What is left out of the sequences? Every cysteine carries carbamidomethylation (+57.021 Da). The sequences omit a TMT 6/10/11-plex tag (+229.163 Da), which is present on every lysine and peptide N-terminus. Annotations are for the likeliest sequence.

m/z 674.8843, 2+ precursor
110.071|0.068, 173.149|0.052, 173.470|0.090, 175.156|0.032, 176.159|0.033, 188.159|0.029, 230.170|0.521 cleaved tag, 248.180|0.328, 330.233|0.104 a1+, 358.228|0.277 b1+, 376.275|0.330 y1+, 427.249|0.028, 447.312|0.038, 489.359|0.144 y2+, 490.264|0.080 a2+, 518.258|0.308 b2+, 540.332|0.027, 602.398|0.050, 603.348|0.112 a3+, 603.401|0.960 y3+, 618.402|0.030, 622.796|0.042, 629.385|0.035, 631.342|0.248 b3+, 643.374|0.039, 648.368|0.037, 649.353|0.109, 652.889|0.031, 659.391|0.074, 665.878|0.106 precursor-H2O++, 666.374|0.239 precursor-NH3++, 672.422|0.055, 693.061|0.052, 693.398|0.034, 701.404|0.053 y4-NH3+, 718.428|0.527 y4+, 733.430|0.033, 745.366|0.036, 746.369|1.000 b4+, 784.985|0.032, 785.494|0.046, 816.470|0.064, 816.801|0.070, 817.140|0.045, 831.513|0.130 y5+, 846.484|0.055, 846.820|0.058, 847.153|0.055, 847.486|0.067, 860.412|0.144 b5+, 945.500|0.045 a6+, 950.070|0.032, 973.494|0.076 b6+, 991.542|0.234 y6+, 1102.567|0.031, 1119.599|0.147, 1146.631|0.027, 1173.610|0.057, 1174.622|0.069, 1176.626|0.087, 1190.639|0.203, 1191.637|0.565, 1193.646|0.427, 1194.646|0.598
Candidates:
1) QCIN(deam)NLK	99%
Elemental formula: C52[13C]8H103N13[15N]2O17S | Calculated monoisotopic mass: 1347.7586 Da | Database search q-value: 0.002 | Protein: Uncharacterized protein (CTHT_0059590, G0SET0) | Precursor neutral mass: 1347.754 Da | Residues whose order the peaks leave open: none

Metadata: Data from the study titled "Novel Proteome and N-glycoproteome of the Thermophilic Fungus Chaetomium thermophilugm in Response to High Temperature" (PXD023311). The specimen is from Thermochaetoides thermophila. Sample details: strain: CGMCC 3.17990; material: mycelium; medium: CCM medium; time: 3 days growth; temperature: 30, 50 and 55 °C mixed in one TMT set; fraction: 1. Cleavage enzyme: trypsin. Spectra were acquired by HCD fragmentation; the instrument was Q Exactive Plus.